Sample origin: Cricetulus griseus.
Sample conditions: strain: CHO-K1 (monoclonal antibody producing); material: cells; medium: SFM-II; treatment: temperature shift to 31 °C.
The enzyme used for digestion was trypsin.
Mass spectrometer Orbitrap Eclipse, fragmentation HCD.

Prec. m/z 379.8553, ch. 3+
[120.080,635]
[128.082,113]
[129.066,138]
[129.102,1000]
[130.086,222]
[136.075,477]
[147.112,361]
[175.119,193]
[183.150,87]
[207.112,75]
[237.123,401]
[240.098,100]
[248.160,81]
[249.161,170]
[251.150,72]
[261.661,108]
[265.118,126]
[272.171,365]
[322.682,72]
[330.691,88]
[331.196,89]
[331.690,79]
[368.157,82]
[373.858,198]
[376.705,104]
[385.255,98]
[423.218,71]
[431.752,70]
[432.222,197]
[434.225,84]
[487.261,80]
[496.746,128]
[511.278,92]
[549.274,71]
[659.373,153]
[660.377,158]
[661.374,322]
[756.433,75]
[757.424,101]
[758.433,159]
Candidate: QQETEHLPR
Conf.: 0.90
Modifications: none
Elemental formula: C47H76N16O17
Error: -11.7 ppm
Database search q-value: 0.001
Order taken from the database: Q1-E3, T4-E5
Interpreted peaks: 175.119 [y1]; 240.098 [b2-17]; 261.661 [y4^2+]; 272.171 [y2]; 368.157 [b3-18]; 373.858 [precursor-18^3+]; 376.705 [y6^2+]; 385.255 [y3]; 432.222 [y7-18^2+]; 496.746 [y8-17^2+]